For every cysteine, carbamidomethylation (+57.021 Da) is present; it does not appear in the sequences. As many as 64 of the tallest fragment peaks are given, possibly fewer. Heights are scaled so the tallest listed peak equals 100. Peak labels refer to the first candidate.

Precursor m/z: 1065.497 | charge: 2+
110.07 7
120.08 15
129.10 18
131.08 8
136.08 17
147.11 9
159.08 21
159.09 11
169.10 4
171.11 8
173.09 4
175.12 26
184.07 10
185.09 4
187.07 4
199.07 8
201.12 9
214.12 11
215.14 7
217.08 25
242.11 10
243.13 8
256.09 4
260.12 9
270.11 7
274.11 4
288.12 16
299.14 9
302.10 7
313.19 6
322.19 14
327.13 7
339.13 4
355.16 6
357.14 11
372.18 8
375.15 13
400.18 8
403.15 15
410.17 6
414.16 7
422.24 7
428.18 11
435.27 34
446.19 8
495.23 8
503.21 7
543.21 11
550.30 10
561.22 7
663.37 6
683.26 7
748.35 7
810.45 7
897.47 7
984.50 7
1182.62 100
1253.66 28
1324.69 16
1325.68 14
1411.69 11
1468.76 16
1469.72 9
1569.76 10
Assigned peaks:
mz,ion
120.08,immonium F
131.08,a2
159.08,b2
169.10,AP internal
173.09,AT internal
175.12,y1
187.07,DA internal
199.07,TD-H2O internal
217.08,TD internal
242.11,b3-H2O
256.09,DTG-H2O internal
260.12,b3
270.11,ATD-H2O internal
274.11,DTG internal
288.12,ATD internal
302.10,DAD internal
322.19,y2
357.14,b4-H2O
375.15,b4
403.15,TDAD internal
428.18,b5-H2O
435.27,y3
446.19,b5
543.21,b6-H2O
550.30,y4
561.22,b6
663.37,y5
810.45,y6
897.47,y7
984.50,y8
1182.62,y10
1253.66,y11
1324.69,y12
1468.76,y14
Call: SATDADTGSAAPTSSFLDIFR
How sure: 99%
Next best: n/a
Molecular formula: C91H140N24O35
Backbone bonds with an ion: 17 of 20
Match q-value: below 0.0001
Source protein: Dienelactone hydrolase domain-containing protein (NCU01420, Q1K6M0)
Position in protein: 142-162
Taxon: Neurospora crassa
Precursor neutral mass: 2128.979 Da
Order not fixed by the main ion series: S1-A2, G8-S9, P12-T13

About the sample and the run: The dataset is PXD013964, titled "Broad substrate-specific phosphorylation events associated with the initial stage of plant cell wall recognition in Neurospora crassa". The sample was sourced from Neurospora crassa. Experimental condition: strain: FGSC 2489; genotype: wild type; medium: Vogel's salts, pre-grown on 2% sucrose; treatment: D-galacturonic acid + L-rhamnose; dose: 1 mM each; time: 2 minute. The digestion used trypsin. Data acquired on Q Exactive.